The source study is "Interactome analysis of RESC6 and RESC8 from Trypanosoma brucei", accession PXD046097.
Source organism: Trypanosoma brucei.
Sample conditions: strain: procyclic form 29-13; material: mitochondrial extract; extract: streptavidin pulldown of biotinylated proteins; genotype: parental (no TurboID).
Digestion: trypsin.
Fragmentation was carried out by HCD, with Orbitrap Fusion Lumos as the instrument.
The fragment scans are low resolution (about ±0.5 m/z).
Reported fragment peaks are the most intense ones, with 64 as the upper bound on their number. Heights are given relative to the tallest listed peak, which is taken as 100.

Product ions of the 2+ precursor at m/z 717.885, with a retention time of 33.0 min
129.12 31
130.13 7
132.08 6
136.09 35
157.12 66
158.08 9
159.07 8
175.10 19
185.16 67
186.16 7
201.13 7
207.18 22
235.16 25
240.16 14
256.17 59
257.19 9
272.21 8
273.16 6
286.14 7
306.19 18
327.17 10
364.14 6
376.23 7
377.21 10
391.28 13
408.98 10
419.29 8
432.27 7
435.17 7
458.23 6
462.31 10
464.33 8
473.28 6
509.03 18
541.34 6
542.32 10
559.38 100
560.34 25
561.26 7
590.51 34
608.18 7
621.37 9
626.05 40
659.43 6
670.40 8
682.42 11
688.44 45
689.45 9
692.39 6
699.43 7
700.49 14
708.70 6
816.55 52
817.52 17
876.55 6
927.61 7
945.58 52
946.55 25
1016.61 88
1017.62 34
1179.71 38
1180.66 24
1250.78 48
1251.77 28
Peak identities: 175.10 is y1, 462.31 is y4, 559.38 is y5, 688.44 is y6, 816.55 is y7, 408.98 is y7^2, 945.58 is y8, 1016.61 is y9, 509.03 is y9^2, 1179.71 is y10, 590.51 is y10^2, 1250.78 is y11, 626.05 is y11^2, 682.42 is y12^2, 185.16 is b2, 256.17 is b3, 419.29 is b4, 876.55 is b8, 541.34 is y5-H2O, 542.32 is y5-NH3, 670.40 is y6-H2O, 927.61 is y8-H2O, 464.33 is y8-H2O^2, 157.12 is a2, 391.28 is a4, 136.09 is immonium Y, 560.34 is y5 isotope, 689.45 is y6 isotope, 817.52 is y7 isotope, 946.55 is y8 isotope, 1017.62 is y9 isotope, 1180.66 is y10 isotope, 1251.77 is y11 isotope
Peptide: AIAYAEKEPSSLR
Est. probability: 99%
Next best: none
Mods: none | Molecular formula: C63H103N17O21 | Monoisotopic mass: 1433.7514 Da | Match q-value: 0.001 | Protein: Acetyl-CoA carboxylase, putative (Tb08.10K10.720, Q57YR7) | Location: 634-646